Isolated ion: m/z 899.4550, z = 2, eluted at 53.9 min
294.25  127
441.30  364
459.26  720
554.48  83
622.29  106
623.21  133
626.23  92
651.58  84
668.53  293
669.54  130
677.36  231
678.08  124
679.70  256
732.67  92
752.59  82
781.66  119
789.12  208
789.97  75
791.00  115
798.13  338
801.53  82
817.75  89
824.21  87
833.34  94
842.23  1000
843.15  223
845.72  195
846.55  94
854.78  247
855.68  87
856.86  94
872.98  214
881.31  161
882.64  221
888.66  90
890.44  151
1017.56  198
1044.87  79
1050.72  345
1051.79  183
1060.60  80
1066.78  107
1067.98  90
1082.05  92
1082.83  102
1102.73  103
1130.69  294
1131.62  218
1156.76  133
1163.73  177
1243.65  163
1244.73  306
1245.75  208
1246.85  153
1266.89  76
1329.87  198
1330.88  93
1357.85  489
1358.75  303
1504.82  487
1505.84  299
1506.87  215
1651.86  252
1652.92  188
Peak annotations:
- 294.25: y2
- 441.30: y3
- 554.48: y4
- 668.53: y5
- 669.54: y5 iso1
- 781.66: y6
- 842.23: y14^2
- 888.66: b8
- 890.44: parent-H2O^2
- 1017.56: b9
- 1066.78: y8
- 1067.98: y8 iso1
- 1130.69: b10
- 1131.62: b10 iso1
- 1244.73: b11
- 1245.75: b11 iso1
- 1266.89: y10
- 1357.85: b12
- 1358.75: b12 iso1
- 1504.82: b13
- 1505.84: b13 iso1
- 1651.86: b14
- 1652.92: b14 iso1
Assignment: DSLESAEREINIFFK
Conf.: near certain
Mods: none
Theoretical neutral mass: 1796.8945 Da
Precursor mass error: +0.5 ppm
Matched intensity: 47%
Bond coverage: 10 of 14
From protein: Nucleoside diphosphate kinase (ndk, P31103)
Position in protein: 119-133
Organism: Bacillus subtilis
Observed mass: 1796.895 Da
Residues whose order the peaks leave open: S2-S5, A6-E7

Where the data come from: The sample derives from Bacillus subtilis subsp. subtilis str. 168. Recorded for this sample: strain: 168 trp+; material: cells (intracellular proteins); extract: Lys-C digest; method: LTQ Orbitrap Elite, CID. Fragmented using CID. MS2 resolution: low (0.5 m/z tolerance).